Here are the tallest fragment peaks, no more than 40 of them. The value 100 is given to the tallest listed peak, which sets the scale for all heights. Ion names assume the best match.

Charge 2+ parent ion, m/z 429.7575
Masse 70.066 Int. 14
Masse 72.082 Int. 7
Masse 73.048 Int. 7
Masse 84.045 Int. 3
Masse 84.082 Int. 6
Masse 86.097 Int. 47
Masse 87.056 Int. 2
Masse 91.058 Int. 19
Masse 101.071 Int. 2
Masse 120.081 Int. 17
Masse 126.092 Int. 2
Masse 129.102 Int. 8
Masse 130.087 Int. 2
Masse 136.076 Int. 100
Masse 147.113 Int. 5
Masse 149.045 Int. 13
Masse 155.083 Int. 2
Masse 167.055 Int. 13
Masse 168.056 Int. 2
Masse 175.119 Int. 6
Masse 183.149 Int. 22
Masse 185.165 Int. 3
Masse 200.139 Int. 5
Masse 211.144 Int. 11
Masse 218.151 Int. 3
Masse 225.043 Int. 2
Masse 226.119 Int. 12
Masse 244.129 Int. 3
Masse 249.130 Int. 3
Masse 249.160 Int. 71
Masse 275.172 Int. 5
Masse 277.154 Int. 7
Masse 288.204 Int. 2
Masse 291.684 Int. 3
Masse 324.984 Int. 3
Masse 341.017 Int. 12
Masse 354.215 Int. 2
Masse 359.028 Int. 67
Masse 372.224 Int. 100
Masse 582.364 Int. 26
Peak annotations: 147.113 is y1 +K, 218.151 is y2 +A, 275.172 is y3 +G, 372.224 is y4 +P, 582.364 is y6 +PL, 291.684 is y6(2+), 277.154 is b2 +YL, 129.102 is y1-H2O, 130.087 is y1-NH3, 200.139 is y2-H2O, 354.215 is y4-H2O, 249.160 is a2, 155.083 is PG internal, 183.149 is LP-CO internal, 211.144 is LP internal, 226.119 is PGA internal, 70.066 is P immonium, 84.082 is K-NH3 immonium, 86.097 is L/I immonium, 136.076 is Y immonium
Hits:
  YLPLPGAK (confidence 0.99)
Modified residues: none | Chemical formula: C42H67N9O10 | Precursor error: -0.7 ppm | Explained intensity: 71% | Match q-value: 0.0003 | Observed mass: 857.500 Da

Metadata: This sample is of Verticillium dahliae JR2 origin. Experimental condition: strain: JR2; material: mycelium; medium: potato dextrose medium; time: 5 days growth; extract: GFP-Trap pull-down eluate. Protein digestion was performed with trypsin. Instrument of acquisition: Q Exactive HF. The software merged each recognised isotope cluster into one peak at charge 1.